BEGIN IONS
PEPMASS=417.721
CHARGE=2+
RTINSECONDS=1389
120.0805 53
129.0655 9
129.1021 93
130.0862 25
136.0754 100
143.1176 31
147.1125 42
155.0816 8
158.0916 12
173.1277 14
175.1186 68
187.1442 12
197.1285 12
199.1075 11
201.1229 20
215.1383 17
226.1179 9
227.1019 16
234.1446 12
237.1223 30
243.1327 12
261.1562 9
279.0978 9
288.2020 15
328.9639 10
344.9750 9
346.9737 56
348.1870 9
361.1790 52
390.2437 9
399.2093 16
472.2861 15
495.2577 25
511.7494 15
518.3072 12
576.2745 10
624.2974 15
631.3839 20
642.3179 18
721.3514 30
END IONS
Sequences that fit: {"IPEFSNK": "confident"}
Modified residues: none | Molecular formula: C38H59N9O12 | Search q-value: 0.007
Peaks accounted for: y(1) at 147.11, y(2) at 261.16, y(3) at 348.19, y(4) at 495.26, y(5) at 624.30, y(6) at 721.35, y(6)++ at 361.18, y(1)-H2O at 129.10, y(1)-NH3 at 130.09, Imm-F at 120.08

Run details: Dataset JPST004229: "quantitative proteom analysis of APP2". Organism: Arabidopsis thaliana. Proteolytic enzyme: trypsin. The spectra come from Orbitrap Exploris 480, and fragmentation was by HCD.